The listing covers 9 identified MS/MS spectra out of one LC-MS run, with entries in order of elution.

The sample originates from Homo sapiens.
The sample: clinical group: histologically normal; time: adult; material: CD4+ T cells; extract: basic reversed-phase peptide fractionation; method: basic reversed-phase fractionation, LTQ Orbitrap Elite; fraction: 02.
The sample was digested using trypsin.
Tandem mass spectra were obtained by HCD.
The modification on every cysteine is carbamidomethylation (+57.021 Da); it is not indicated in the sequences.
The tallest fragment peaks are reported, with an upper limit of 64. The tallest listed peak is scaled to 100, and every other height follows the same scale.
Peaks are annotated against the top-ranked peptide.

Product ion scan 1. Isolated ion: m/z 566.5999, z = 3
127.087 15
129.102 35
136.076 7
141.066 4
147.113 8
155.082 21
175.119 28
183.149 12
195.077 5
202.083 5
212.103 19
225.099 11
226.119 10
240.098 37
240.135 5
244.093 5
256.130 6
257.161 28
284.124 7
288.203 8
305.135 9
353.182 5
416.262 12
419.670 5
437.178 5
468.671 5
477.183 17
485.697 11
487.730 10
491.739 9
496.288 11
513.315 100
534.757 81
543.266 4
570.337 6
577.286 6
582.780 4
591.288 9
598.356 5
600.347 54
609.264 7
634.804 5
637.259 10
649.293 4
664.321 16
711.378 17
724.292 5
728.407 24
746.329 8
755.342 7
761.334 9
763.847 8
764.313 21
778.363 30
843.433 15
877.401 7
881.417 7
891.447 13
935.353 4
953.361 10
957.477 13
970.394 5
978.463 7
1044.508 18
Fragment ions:
ion	m/z
y1	175.119
int. SN	202.083
int. SH	225.099
int. PQ	226.119
int. DQ	244.093
y4++	257.161
b2-NH3	284.124
y2	288.203
y3	416.262
b7-NH3++	419.670
b8-NH3++	477.183
b8++	485.697
y4-NH3	496.288
y4	513.315
y10-NH3++	582.780
y10++	591.288
y5	600.347
y11++	634.804
b5-NH3	637.259
y6-NH3	711.378
b6-NH3	724.292
y6	728.407
y13++	763.847
y7	843.433
b8-NH3	953.361
y8	957.477
b8	970.394
y9	1044.508
Top hit: [Carbamyl]-KEESHSNDQSPQIR
Assignment confidence: high
PTMs: carbamylation on the N-terminus | Calculated mass: 1696.7765 Da | Explained intensity: 50% | Order not fixed by the main ion series: none

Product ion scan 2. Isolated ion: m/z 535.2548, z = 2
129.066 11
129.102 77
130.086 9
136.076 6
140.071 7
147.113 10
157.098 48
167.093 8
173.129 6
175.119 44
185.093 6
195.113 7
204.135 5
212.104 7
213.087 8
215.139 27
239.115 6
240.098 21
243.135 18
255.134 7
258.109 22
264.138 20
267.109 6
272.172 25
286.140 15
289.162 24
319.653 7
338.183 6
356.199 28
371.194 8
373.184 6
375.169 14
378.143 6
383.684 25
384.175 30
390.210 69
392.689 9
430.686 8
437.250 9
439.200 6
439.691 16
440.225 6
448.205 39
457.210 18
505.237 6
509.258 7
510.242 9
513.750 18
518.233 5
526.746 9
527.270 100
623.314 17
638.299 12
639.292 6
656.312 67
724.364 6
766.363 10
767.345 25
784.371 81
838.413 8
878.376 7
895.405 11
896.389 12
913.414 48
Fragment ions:
ion	m/z
a1	129.102
b1	157.098
y1	175.119
int. HT	239.115
int. EQ-H2O	240.098
y4-H2O++	255.134
int. EQ	258.109
y4++	264.138
int. EH	267.109
b2	286.140
y2	289.162
y5-H2O++	319.653
y3-NH3	373.184
y6-H2O++	383.684
y6-NH3++	384.175
y3	390.210
y6++	392.689
b7++	448.205
y7++	457.210
y4-H2O	509.258
y4-NH3	510.242
precursor-NH3++	526.746
y4	527.270
y5-H2O	638.299
y5-NH3	639.292
y5	656.312
y6-H2O	766.363
y6-NH3	767.345
y6	784.371
y7-NH3	896.389
y7	913.414
Top hit: [Carbamyl]-LEQEHTNR
Assignment confidence: high
PTMs: carbamylation on the N-terminus | Calculated mass: 1068.4948 Da | Explained intensity: 72% | Order not fixed by the main ion series: none

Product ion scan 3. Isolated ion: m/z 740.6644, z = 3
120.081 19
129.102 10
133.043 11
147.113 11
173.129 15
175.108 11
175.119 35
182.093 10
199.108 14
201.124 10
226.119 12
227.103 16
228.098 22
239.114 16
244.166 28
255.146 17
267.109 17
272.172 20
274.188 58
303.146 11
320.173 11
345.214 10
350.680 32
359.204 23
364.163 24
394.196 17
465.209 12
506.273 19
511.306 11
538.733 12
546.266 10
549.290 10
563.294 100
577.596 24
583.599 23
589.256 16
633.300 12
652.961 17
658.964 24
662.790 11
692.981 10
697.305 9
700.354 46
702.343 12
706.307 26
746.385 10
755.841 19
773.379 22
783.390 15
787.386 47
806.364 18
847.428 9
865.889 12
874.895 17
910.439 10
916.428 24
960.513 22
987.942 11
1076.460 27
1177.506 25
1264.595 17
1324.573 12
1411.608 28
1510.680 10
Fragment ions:
ion	m/z
immonium F	120.081
immonium C(cam)	133.043
int. TV-CO	173.129
y1	175.119
int. TP	199.108
int. TV	201.124
int. PE	227.103
b2-H2O	228.098
int. HT	239.114
y2-NH3	255.146
int. EH	267.109
y2	272.172
y6++	350.680
y3	359.204
int. PEH	364.163
y7++	394.196
int. TPEH	465.209
y4	506.273
y9++	538.733
y5-NH3	546.266
y5	563.294
y10++	589.256
y17+++	658.964
y11++	662.790
y12-H2O++	697.305
y6	700.354
y12++	706.307
y13++	755.841
y7	787.386
y14++	806.364
y15-H2O++	865.889
y15++	874.895
y8	916.428
y17++	987.942
y9	1076.460
y10	1177.506
y11	1324.573
y12	1411.608
y13	1510.680
Top hit: [Carbamyl]-TTPEHTVSFTCESHGFSPR
Assignment confidence: high
PTMs: carbamylation on the N-terminus | Calculated mass: 2218.9702 Da | Explained intensity: 68% | Order not fixed by the main ion series: T1-T2, P3-E4

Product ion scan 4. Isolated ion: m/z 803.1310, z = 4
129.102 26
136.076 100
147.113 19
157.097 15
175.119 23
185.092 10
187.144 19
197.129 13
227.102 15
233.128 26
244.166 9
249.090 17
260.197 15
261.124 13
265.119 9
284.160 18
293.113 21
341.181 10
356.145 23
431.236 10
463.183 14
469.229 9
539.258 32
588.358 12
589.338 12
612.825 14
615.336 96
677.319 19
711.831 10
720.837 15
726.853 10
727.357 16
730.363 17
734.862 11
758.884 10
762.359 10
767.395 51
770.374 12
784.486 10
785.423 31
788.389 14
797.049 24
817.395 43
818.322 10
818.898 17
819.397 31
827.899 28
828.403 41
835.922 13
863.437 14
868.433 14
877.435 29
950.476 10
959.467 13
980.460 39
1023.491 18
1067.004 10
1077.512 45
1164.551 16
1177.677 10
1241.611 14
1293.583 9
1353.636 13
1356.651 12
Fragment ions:
ion	m/z
y1-H2O	129.102
immonium Y	136.076
y1	147.113
int. SP-CO	157.097
int. SP	185.092
a2	187.144
b2-H2O	197.129
int. PE	227.102
int. PY-CO	233.128
y2	260.197
int. PY	261.124
int. YE-CO	265.119
b3-H2O	284.160
int. YE	293.113
int. PDK	341.181
int. PEE	356.145
int. PYSD	463.183
int. PEEL	469.229
y9++	539.258
y5	615.336
y6	730.363
y7	817.395
b15-H2O++	818.898
b15-H2O++ isotope	819.397
b15++	827.899
b15++ isotope	828.403
b16-H2O++	868.433
b16++	877.435
y8	980.460
b18++	1023.491
b19++	1067.004
y9	1077.512
y10	1164.551
y11	1293.583
Top hit: ITSPDKPRPMPMDTSVYESPYSDPEELK
Assignment confidence: fairly high
PTMs: none | Calculated mass: 3208.4944 Da | Explained intensity: 66% | Order not fixed by the main ion series: I1-S15, P24-E26

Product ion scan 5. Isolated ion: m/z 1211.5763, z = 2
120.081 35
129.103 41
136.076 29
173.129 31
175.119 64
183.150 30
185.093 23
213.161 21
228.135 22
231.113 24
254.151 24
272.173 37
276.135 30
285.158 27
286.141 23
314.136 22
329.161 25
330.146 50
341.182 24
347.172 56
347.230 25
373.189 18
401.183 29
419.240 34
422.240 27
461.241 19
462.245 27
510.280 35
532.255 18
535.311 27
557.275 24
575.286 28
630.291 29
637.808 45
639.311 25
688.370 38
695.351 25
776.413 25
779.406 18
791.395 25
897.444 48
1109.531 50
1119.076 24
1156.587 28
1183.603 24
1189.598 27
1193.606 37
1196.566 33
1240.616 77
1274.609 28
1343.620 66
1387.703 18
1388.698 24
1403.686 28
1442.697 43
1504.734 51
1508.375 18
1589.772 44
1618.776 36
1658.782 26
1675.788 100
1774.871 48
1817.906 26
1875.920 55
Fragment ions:
ion	m/z
immonium F	120.081
immonium Y	136.076
y1	175.119
y2	272.173
b2	276.135
b3-H2O	329.161
b3-NH3	330.146
b3	347.172
b4-NH3	401.183
y3	419.240
b6-H2O	630.291
y10	1183.603
y11	1240.616
y12	1403.686
y13	1504.734
y14	1618.776
y15-NH3	1658.782
y15	1675.788
y16	1774.871
y17	1875.920
Top hit: QFAAQ[Deamidated]TVGNTYGNFSLATMFPR
Assignment confidence: fairly high
Also possible: QFAAQTVGNTYGNFSLATMFPR via the M+1 peak (very low)
Deamidation and a 13C precursor both add about 1 Da.
PTMs: deamidation on Q5 | Calculated mass: 2421.1423 Da | Explained intensity: 40% | Order not fixed by the main ion series: Q1-F2, A4-Q5, N13-M19

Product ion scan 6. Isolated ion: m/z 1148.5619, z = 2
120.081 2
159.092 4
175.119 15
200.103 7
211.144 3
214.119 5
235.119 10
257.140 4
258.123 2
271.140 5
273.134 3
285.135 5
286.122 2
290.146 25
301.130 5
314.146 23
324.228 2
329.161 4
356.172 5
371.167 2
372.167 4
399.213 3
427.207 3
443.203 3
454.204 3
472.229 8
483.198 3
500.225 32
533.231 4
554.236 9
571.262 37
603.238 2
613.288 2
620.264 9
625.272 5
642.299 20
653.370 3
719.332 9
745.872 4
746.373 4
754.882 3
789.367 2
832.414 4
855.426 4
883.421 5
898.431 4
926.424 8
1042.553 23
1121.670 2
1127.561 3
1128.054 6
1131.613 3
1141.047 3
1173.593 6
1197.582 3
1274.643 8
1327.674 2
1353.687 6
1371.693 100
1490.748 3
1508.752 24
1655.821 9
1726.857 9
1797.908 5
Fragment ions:
ion	m/z
immonium F	120.081
immonium W	159.092
y1	175.119
int. PL	211.144
int. VN	214.119
int. HP	235.119
int. FH-CO	257.140
int. WA	258.123
int. NW-CO	273.134
int. FH	285.135
y2	290.146
int. NW	301.130
int. PLI	324.228
int. WAA	329.161
int. AFH	356.172
int. NWA	372.167
int. AAFH	427.207
int. NWAA	443.203
y5	533.231
y6-NH3	603.238
y6	620.264
int. PTMPLI	653.370
y7	719.332
y14-H2O++	745.872
y14-NH3++	746.373
y14++	754.882
y8	832.414
y16-NH3++	855.426
y10	1042.553
y11	1173.593
y12	1274.643
y13-H2O	1353.687
y13	1371.693
y14-H2O	1490.748
y14	1508.752
y15	1655.821
y16	1726.857
y17	1797.908
Top hit: [Acetyl]-GVNWAAFHPTMPLIVSGADDR
Assignment confidence: high
PTMs: acetylation on the N-terminus | Calculated mass: 2295.1106 Da | Explained intensity: 63% | Order not fixed by the main ion series: G1-W4, P12-L13, G17-D19

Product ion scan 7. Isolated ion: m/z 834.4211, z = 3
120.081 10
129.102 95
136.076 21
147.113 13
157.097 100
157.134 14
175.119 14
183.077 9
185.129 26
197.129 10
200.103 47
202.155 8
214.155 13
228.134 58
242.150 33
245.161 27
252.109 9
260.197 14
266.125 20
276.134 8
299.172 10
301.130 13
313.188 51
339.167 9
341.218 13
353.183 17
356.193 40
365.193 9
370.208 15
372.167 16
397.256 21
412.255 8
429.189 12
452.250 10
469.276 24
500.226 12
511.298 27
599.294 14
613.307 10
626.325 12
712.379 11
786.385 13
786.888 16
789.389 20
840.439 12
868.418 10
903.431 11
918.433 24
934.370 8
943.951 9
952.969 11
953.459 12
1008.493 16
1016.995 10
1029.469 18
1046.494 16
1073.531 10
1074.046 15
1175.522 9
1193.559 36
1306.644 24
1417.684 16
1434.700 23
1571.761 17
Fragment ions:
ion	m/z
immonium F	120.081
a1	129.102
immonium Y	136.076
y1	147.113
b1	157.097
int. AQ	200.103
int. QL-CO	214.155
b2	228.134
int. QL	242.150
int. NH	252.109
y2	260.197
int. HQ	266.125
int. FQ	276.134
int. QVA	299.172
int. YH	301.130
int. AQL	313.188
b3-NH3	339.167
int. LQV	341.218
b3	356.193
int. NHI	365.193
int. QLQ	370.208
int. AYH	372.167
y3	397.256
int. LQVA	412.255
int. YHQ	429.189
b4-NH3	452.250
b4	469.276
int. AYHQ	500.226
y4	511.298
y5	626.325
y12++	786.385
y12++ isotope	786.888
y6	789.389
y14++	903.431
y7	918.433
y15++	952.969
y16-NH3++	1008.493
y16++	1016.995
y8-NH3	1029.469
y8	1046.494
y17++	1073.531
y9	1193.559
y10	1306.644
y11-NH3	1417.684
y11	1434.700
y12	1571.761
Top hit: [Carbamyl]-LAQLQVAYHQLFQEYDNHIK
Assignment confidence: high
PTMs: carbamylation on the N-terminus | Calculated mass: 2500.2499 Da | Explained intensity: 81% | Order not fixed by the main ion series: A7-Y8

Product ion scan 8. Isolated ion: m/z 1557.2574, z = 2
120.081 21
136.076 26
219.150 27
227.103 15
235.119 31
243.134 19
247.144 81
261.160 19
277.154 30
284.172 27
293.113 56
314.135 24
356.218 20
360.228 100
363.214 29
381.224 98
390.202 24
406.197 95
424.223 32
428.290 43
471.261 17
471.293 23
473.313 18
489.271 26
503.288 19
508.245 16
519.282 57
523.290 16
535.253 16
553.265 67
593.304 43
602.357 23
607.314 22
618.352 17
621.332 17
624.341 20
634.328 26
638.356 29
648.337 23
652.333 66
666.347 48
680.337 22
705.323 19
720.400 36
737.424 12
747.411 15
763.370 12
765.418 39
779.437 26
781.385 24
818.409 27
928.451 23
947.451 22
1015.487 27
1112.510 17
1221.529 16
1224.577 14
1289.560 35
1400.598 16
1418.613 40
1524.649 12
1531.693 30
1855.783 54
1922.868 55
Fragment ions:
ion	m/z
immonium F	120.081
immonium Y	136.076
a2	219.150
int. PE	227.103
int. PH	235.119
int. EL	243.134
b2	247.144
int. FL	261.160
int. LY	277.154
y2	284.172
int. YE	293.113
int. PES	314.135
int. ELL	356.218
b3	360.228
y3-H2O	363.214
y3	381.224
int. FLE	390.202
int. LYE	406.197
int. FLY	424.223
int. LYEL	519.282
b4	523.290
int. FLYE	553.265
y5	593.304
a5	624.341
b5-H2O	634.328
b5	652.333
y6	680.337
int. PESPFF	705.323
a6	737.424
b6-H2O	747.411
y7-H2O	763.370
b6	765.418
y7	781.385
y8	928.451
y9	1015.487
y10-NH3	1112.510
y11	1289.560
y12-H2O	1400.598
y12	1418.613
y13	1531.693
y16	1922.868
Top hit: VFLYELLPESPFFLECNSFTSPDPHK
Assignment confidence: high
PTMs: only the fixed ones | Calculated mass: 3112.4892 Da | Explained intensity: 72% | Order not fixed by the main ion series: V1-F2, L7-S10, P11-F13, C16-N17, P22-D23, H25-K26

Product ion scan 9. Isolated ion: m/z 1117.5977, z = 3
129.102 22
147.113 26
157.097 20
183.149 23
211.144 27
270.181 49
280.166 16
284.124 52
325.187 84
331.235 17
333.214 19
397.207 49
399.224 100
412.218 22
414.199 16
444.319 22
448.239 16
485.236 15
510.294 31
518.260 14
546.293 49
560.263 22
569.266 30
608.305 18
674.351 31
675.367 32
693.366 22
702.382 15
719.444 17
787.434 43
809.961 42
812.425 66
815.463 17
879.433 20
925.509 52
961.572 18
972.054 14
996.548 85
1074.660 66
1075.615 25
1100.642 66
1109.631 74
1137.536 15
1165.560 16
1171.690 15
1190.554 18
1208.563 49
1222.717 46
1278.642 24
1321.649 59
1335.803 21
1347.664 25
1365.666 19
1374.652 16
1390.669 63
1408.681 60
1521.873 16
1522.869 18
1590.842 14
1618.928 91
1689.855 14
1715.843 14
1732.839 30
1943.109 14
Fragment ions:
ion	m/z
a1	129.102
y1	147.113
b1	157.097
int. PL-CO	183.149
int. PL	211.144
b2	270.181
int. PGE	284.124
int. PLN	325.187
y3	333.214
int. PGEL	397.207
int. SPLN	412.218
y4	448.239
int. PGELL	510.294
b11-H2O++	560.263
b11++	569.266
int. PLNPGE	608.305
y6	675.367
b6	693.366
y15++	809.961
y7	812.425
b8	879.433
y8	925.509
y18++	972.054
y9	996.548
y10	1109.631
b11	1137.536
b12-H2O	1190.554
b12	1208.563
y11	1222.717
b13	1321.649
y12	1335.803
b14-H2O	1390.669
b14	1408.681
y14	1521.873
y14 isotope	1522.869
y15	1618.928
b17-NH3	1715.843
y18	1943.109
Top hit: [Carbamyl]-LLGTQHGEGNSALSPLNPGELLIALHNIDSVK
Assignment confidence: high
PTMs: carbamylation on the N-terminus | Calculated mass: 3349.7630 Da | Explained intensity: 66% | Order not fixed by the main ion series: G3-H6, G7-E8, G9-S11, P15-N17, G19-E20, N27-I28, S30-V31